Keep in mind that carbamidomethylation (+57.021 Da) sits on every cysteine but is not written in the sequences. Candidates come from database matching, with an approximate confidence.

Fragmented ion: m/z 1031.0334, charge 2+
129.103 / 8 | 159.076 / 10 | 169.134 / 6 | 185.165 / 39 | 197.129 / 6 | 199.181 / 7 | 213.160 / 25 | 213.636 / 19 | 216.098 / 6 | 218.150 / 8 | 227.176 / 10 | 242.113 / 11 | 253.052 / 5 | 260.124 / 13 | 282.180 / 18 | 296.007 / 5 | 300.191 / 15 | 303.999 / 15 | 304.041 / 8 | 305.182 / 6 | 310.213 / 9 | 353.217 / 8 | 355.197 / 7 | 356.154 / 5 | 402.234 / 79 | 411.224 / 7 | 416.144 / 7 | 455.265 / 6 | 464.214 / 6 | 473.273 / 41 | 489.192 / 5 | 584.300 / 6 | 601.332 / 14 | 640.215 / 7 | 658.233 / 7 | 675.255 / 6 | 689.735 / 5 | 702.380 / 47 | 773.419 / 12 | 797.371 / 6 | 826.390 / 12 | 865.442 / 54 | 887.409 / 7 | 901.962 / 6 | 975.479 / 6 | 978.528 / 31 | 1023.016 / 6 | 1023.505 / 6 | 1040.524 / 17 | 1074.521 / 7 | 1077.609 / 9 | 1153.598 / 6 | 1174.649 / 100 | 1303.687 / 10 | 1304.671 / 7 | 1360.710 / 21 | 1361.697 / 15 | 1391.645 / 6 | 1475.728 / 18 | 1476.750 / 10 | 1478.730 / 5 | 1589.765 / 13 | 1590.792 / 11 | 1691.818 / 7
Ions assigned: 218.15 y2 +AK; 305.18 y3 +S; 402.23 y4 +P; 473.27 y5 +A; 601.33 y6 +Q; 702.38 y7 +T; 865.44 y8 +Y; 978.53 y9 +I; 1077.61 y10 +V; 1174.65 y11 +P; 1303.69 y12 +E; 1360.71 y13 +G; 1475.73 y14 +N[+0.9840]; 1589.77 y15 +N; 213.16 b2 +IV; 300.19 b3 +S; 887.41 b9; 129.10 y1-H2O; 455.27 y5-H2O; 584.30 y6-NH3; 282.18 b3-H2O; 353.22 b4-H2O; 185.17 a2; 159.08 int(SA); 169.13 int(PV-CO); 197.13 int(PV); 216.10 int(TN); 242.11 int(SAT-H2O); 260.12 int(SAT); 310.21 int(PVI); 416.14 int(NN[+0.9840]GE); 464.21 int(YTQA)
Candidate peptides: {"IVSATNN[+0.9840]GEPVIYTQAPSAK": 0.95}
Precursor mass error: +4.7 ppm
Bond coverage: 16 of 19
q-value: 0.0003
Protein match: Septum site-determining protein MinD (minD, A0AAI8MPW2)
Location: 219-238
Protein's organism: Helicobacter cinaedi
Precursor neutral mass: 2060.052 Da

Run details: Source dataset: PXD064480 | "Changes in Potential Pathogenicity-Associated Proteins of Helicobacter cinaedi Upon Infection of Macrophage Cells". Species sampled: Helicobacter cinaedi CCUG 18818 = ATCC BAA-847. Proteome of Helicobacter cinaedi strain BAA-847 was profiled under standard culture conditions and after 24 h infection of M1-type macrophages derived from donor blood, to find proteins linked to pathogenicity and foam cell formation. Sample details: strain: ATCC BAA-847. The peptides come from proteins digested with trypsin. Tandem mass spectra were obtained on Q Exactive HF.